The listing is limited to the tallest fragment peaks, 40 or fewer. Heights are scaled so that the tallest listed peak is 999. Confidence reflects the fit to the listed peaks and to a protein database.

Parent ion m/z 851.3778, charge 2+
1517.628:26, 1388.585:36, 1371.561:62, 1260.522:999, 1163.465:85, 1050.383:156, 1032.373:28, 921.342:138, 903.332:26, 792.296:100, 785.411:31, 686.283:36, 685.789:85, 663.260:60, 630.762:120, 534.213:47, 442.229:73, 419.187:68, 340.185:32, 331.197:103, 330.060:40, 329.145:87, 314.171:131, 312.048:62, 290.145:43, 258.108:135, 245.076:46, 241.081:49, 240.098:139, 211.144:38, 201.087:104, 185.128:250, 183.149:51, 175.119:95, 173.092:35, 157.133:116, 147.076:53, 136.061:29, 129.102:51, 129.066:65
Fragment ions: 157.133 (a2) | 173.092 (internal AE-CO) | 175.119 (y1) | 183.149 (internal PL-CO) | 185.128 (b2) | 201.087 (internal AE) | 211.144 (internal PL) | 240.098 (internal EQ-H2O) | 245.076 (internal ED) | 258.108 (internal EQ) | 290.145 (y2) | 314.171 (b3) | 329.145 (internal AEQ) | 340.185 (internal PLE) | 419.187 (y3) | 442.229 (b4) | 534.213 (y4) | 630.762 (y10++) | 663.260 (y5) | 685.789 (y11-H2O++) | 686.283 (y11-NH3++) | 792.296 (y6) | 903.332 (y7-H2O) | 921.342 (y7) | 1032.373 (y8-H2O) | 1050.383 (y8) | 1163.465 (y9) | 1260.522 (y10) | 1371.561 (y11-NH3) | 1388.585 (y11) | 1517.628 (y12)
Top hit: IAEQPLEEEEDEDR
Certainty: almost certain
Mods: none; Calculated monoisotopic mass: 1700.7377 Da; Mass error: +2.0 ppm; Share of listed intensity explained: 88%; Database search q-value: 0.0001; Order not shown by the fragments: I1-A2

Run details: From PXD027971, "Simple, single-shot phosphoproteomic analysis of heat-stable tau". Species in the dataset: Macaca mulatta and Rattus norvegicus. Conditions of this sample: material: dorsolateral prefrontal cortex; time: 7 years of age; age group: young; extract: heat-stable fraction, TiO2 phosphopeptide enrichment. The peptides come from proteins digested with trypsin. The data come from Q Exactive.